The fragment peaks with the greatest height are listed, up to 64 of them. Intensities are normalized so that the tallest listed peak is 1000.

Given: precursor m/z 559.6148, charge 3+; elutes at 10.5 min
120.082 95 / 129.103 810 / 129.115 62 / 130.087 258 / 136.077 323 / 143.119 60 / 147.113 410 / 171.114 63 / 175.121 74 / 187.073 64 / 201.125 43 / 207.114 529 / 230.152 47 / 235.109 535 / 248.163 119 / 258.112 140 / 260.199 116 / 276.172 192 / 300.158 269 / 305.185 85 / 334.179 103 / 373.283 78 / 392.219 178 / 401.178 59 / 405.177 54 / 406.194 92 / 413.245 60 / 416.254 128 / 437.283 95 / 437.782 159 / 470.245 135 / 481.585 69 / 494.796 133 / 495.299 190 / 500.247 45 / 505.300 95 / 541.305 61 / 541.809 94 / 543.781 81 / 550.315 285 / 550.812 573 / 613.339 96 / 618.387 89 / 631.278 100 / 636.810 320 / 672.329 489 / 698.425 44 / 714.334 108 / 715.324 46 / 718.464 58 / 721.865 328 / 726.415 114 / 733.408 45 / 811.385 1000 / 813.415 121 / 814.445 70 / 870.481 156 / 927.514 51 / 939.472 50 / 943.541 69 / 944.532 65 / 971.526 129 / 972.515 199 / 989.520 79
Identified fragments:
ion	m/z
Imm-F	120.082
Imm-R	129.115
Imm-Y	136.077
y1	175.121
a2	207.114
b2	235.109
int AGE	258.112
b3	334.179
int AGEF	405.177
y9^2	406.194
y10^2	470.245
y11^2	543.781
y13^2	636.810
y14^2	672.329
y8	714.334
y15^2	721.865
y9	811.385
y10	939.472
Leading candidate: AYVAGEFKPGGGSHSGR - confident
Elemental formula: C73H109N23O23 | Monoisotopic mass: 1675.8067 Da | Share of listed intensity explained: 42% | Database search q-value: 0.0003 | Measured neutral mass: 1675.823 Da | Stretches of unproven order: A1-Y2, G5-E6, G10-G16
Likely also present: EDRVILSGTK (2+), giving y1 147.113, y2 248.163, y3 305.185, y4 392.219, b3 401.178, b4 500.247, y5 505.300, y6 618.387, b6 726.415, b9 971.526

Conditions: Conditions of this sample: material: cells; genotype: wild type; treatment: electron donor: ethanol; dose: 20 mM; medium: sulfate basal medium with cobalt and vitamin B12; time: mid-exponential phase. Digested with trypsin. Instrument: Orbitrap Exploris 480, HCD.